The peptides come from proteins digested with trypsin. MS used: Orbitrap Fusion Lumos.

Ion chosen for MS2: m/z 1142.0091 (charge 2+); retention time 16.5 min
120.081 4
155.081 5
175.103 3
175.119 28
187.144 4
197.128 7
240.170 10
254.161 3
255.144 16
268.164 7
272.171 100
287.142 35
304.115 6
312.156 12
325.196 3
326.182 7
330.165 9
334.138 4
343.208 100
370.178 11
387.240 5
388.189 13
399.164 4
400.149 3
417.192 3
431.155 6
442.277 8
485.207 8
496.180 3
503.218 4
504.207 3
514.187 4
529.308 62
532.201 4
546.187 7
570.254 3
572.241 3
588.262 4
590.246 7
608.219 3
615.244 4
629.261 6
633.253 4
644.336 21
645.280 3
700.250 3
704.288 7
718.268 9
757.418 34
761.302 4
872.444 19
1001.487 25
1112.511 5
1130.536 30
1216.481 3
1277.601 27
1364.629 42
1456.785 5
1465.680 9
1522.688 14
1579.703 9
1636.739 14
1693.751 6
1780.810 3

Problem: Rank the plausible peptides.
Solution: [Acetyl]-MLTDSGGGGTSFEEDLDSVAPR, probability 99%

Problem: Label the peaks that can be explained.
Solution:
120.081,immonium F
175.119,y1
254.161,y2-H2O
255.144,y2-NH3
268.164,int(VAP)
272.171,y2
287.142,b2
304.115,int(TDS)
312.156,int(LTD-H2O)
325.196,y3-H2O
326.182,y3-NH3
330.165,int(LTD)
343.208,y3
370.178,b3-H2O
388.189,b3
442.277,y4
485.207,b4-H2O
503.218,b4
529.308,y5
572.241,b5-H2O
590.246,b5
629.261,b6-H2O
644.336,y6
704.288,b7
757.418,y7
761.302,b8
872.444,y8
1001.487,y9
1112.511,y10-H2O
1130.536,y10
1277.601,y11
1364.629,y12
1465.680,y13
1522.688,y14
1579.703,y15
1636.739,y16
1693.751,y17
1780.810,y18

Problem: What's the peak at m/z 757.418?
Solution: Assignment for m/z 757.418: y7, i.e. the last 7 residues (LDSVAPR), charge 1+.

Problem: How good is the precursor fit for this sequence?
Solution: m/z (calc) = 1142.0077; error = +1.2 ppm.

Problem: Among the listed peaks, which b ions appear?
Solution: b2, b3, b4, b5, b7 and b8.

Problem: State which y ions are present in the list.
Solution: y1, y2, y3, y4, y5, y6, y7, y8, y9, y10, y11, y12, y13, y14, y15, y16, y17 and y18.